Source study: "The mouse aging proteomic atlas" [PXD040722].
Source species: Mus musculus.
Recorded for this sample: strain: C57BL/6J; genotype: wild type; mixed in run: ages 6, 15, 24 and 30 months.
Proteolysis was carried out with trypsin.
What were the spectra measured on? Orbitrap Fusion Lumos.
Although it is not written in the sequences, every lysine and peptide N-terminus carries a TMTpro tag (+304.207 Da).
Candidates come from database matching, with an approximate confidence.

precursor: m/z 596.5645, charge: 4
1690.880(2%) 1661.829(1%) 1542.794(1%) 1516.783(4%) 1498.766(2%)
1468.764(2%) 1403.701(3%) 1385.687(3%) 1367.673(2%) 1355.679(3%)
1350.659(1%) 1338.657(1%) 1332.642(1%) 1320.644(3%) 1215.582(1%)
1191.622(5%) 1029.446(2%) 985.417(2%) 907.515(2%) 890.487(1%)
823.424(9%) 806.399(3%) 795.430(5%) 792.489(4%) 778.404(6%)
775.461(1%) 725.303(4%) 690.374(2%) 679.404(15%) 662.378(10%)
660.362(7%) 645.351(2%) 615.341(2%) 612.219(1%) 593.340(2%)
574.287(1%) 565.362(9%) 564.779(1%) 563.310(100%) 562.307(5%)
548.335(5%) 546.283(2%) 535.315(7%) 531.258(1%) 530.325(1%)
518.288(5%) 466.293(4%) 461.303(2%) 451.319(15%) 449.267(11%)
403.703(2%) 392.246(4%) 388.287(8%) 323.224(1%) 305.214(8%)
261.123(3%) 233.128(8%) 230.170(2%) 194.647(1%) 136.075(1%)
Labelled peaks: none made
Sequence: no peptide assigned
Measured neutral mass: 2382.229 Da